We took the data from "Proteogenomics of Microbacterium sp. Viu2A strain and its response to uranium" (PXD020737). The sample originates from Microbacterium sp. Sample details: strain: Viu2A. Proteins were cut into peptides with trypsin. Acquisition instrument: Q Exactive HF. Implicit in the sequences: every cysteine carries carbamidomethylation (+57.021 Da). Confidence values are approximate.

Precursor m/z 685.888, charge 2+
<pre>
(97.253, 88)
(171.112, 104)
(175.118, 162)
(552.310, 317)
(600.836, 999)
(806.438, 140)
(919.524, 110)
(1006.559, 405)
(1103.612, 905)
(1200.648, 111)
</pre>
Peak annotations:
- 175.12: y1 +R
- 806.44: y6
- 919.52: y7 +L
- 1006.56: y8 +S
- 1103.61: y9 +P
- 552.31: y9^2
- 1200.65: y10 +P
- 600.84: y10^2
- 171.11: b2 +VA
Peptide: VAPPSLEELFLR
Confidence: almost certain, 99%
Mods: none | Matched intensity: 97% | Cleavages seen: 6 of 11